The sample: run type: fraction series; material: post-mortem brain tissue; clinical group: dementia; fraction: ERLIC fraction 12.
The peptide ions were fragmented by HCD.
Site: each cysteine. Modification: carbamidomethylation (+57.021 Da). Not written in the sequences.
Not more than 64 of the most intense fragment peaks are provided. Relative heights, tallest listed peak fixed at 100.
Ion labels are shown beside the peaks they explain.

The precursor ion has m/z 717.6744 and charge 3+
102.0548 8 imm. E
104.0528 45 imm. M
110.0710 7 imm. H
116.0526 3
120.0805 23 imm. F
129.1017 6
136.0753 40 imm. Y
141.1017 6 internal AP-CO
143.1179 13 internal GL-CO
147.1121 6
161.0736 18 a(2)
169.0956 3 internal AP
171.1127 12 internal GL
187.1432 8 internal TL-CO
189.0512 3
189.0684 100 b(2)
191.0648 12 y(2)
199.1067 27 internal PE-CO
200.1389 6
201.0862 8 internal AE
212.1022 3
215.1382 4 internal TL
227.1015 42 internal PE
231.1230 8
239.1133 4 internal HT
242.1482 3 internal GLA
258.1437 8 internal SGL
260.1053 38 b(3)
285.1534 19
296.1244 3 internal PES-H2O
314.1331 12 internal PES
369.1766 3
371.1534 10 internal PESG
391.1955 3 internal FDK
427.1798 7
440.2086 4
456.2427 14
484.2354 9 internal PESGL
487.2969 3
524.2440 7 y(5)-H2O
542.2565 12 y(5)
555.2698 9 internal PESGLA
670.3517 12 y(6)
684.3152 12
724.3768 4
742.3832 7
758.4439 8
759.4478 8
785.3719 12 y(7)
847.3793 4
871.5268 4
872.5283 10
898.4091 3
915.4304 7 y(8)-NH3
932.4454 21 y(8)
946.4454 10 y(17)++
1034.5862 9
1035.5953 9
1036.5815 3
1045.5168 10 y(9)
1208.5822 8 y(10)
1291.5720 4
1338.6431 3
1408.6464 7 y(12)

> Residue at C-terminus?
The residue is aspartate (D).

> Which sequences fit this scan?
{"MGAPESGLAEYLFDKHTLGD": "very strong"}

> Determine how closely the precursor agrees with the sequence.
The calculated m/z is 717.6736, so the error is +1.1 ppm.

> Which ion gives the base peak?
Peak at m/z 189.0684, assigned b(2): the first 2 residues (MG), charge 1+.

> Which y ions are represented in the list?
y2, y5, y6, y7, y8, y9, y10, y12 and y17.

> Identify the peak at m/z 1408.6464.
m/z 1408.6464 is identified as y(12), representing the last 12 residues (AEYLFDKHTLGD), charge 1+.